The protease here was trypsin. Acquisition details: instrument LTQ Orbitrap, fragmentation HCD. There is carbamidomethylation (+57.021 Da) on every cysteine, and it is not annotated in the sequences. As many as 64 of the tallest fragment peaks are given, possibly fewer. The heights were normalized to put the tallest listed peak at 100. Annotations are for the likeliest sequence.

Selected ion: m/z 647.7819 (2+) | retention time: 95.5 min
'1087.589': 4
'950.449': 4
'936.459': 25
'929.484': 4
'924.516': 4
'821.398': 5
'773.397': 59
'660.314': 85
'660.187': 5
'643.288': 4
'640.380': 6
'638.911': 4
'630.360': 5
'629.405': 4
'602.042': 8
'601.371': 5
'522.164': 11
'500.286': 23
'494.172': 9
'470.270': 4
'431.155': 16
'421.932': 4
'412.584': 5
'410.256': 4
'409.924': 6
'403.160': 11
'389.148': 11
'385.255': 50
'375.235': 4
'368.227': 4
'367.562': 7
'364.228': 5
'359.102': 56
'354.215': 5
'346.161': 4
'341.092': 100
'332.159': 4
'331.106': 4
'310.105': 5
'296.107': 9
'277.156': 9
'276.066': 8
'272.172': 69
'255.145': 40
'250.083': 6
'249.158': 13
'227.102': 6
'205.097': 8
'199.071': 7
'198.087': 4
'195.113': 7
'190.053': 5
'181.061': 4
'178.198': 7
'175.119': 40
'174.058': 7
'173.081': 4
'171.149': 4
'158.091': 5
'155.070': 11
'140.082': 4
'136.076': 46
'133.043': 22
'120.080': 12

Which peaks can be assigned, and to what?
b(3)-H2O (341.092) | y(5) (660.314) | y(2) (272.172) | y(6) (773.397) | b(3) (359.102) | y(3) (385.255) | Imm-Y (136.076) | y(1) (175.119) | y(2)-NH3 (255.145) | y(7) (936.459) | y(4) (500.286) | Imm-C(cam) (133.043) | int YL-CO (249.158) | b(4) (522.164) | int LCD (389.148) | a(4) (494.172) | int YL (277.156) | int CD (276.066) | b(2) (199.071) | y(1)-NH3 (158.091) | y(3)-NH3 (368.227) | a(3) (331.106) | b(2)-H2O (181.061) | y(5)-NH3 (643.288)

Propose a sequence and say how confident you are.
(-17.03)-QSCYLCDLPR 0.99

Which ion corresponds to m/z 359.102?
Identity of m/z 359.102: b(3) - the first 3 residues (QSC), charge 1+.

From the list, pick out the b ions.
b2, b3 and b4.

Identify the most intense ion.
m/z: 341.092 | Ion: b(3)-H2O | Description: the first 3 residues (QSC), charge 1+ after loss of water